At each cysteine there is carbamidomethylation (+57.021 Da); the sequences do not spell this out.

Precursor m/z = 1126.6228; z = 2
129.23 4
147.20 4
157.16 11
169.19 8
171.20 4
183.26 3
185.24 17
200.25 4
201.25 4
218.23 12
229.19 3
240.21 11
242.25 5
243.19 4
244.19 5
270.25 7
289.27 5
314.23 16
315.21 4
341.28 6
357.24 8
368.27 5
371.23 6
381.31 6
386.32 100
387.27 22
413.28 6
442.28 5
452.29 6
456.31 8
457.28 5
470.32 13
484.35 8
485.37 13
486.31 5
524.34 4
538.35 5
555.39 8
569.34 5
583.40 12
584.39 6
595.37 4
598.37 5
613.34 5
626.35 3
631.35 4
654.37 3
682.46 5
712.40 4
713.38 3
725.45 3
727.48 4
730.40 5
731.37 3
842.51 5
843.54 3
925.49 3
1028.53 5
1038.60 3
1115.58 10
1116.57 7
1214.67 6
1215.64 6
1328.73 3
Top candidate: ALEVGLVDQLVSSVDELVPAAK (very strong)
Monoisotopic mass: 2251.2311 Da
Backbone bonds with an ion: 18 of 21
Source protein: 3-hydroxyacyl-CoA dehydrogenase (MSMEG_5720, A0R465)
Species: Mycolicibacterium smegmatis
Neutral mass: 2251.231 Da
Annotated peaks: y1-H2O at 129.23 | y1 at 147.20 | a2 at 157.16 | b2 at 185.24 | y2-H2O at 200.25 | y2-NH3 at 201.25 | y2 at 218.23 | y3 at 289.27 | b3 at 314.23 | y4-H2O at 368.27 | y4 at 386.32 | y4 13C at 387.27 | b4 at 413.28 | a5 at 442.28 | b5-H2O at 452.29 | b5 at 470.32 | y5 at 485.37 | y5 13C at 486.31 | a6 at 555.39 | b6 at 583.40 | b6 13C at 584.39 | y6 at 598.37 | b7 at 682.46 | y7 at 727.48 | y8 at 842.51 | y8 13C at 843.54 | b9 at 925.49 | y10 at 1028.53 | b10 at 1038.60 | y11 at 1115.58 | y11 13C at 1116.57 | y12 at 1214.67 | y12 13C at 1215.64

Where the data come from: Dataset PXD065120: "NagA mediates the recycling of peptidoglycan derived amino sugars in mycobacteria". The sample was sourced from Mycolicibacterium smegmatis. Experimental condition: material: whole cells; medium: Middlebrook 7H9; time: mid-exponential phase (OD600 0.8); genotype: wild type. Proteolysis was carried out with trypsin. The spectra were recorded on Orbitrap Fusion. MS2 resolution: low (0.5 m/z tolerance).